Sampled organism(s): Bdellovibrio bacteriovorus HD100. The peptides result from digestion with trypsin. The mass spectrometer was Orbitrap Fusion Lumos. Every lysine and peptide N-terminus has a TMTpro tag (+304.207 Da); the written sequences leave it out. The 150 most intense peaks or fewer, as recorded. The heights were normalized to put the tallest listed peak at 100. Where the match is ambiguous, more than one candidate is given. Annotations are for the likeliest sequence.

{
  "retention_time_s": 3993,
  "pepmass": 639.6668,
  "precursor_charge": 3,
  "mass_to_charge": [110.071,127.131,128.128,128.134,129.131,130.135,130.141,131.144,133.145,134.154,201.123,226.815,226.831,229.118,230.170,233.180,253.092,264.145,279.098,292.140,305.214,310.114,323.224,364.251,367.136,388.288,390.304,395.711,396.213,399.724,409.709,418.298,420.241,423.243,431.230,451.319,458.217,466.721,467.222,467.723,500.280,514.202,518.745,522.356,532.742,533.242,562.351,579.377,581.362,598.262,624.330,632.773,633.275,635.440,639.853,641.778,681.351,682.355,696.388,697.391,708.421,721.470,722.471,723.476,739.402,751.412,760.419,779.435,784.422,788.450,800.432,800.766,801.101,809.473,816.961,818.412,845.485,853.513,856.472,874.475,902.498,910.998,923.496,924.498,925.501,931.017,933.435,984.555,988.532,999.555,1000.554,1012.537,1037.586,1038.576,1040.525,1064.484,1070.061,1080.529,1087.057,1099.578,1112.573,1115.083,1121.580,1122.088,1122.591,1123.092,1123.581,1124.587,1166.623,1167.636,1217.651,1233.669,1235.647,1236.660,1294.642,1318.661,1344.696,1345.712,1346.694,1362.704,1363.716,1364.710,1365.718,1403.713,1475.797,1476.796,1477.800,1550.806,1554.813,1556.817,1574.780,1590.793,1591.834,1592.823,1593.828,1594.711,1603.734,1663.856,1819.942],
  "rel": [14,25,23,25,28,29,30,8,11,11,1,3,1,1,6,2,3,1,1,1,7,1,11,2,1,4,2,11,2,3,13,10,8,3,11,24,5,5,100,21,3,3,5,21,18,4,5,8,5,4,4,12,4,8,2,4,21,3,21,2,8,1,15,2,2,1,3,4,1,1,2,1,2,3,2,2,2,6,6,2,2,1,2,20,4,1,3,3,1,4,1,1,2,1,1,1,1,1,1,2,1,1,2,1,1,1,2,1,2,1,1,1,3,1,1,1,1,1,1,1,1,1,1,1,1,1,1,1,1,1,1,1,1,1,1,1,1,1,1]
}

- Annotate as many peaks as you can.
  110.071 imm. H
127.131 tag reporter
128.128 tag reporter
128.134 tag reporter
129.131 tag reporter
130.135 tag reporter
130.141 tag reporter
131.144 tag reporter
133.145 tag reporter
134.154 tag reporter
201.123 internal-SL
253.092 internal-HD
305.214 intact tag
310.114 internal-GHD
367.136 internal-GGHD
409.709 b5++
420.241 b1
451.319 y1
458.217 b6-H2O++
467.222 b6++
467.723 b6++ iso1
522.356 y2
532.742 b7++
533.242 b7++ iso1
598.262 b8++
624.330 b3
632.773 b9-H2O++
633.275 b9-H2O++ iso1
635.440 y3
641.778 b9++
681.351 b4
682.355 b4 iso1
722.471 y4
723.476 y4 iso1
818.412 b5
853.513 y5
933.435 b6
984.555 y6
1064.484 b7
1099.578 y7

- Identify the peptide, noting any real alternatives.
  1) DFGGHDMMSLAK | confident, 99%

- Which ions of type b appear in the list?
  b1, b3, b4, b5, b6, b7, b8 and b9.

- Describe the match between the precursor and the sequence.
  m/z calculated: 639.6667. Resulting error: +0.2 ppm.

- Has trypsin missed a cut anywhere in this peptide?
  The peptide contains none.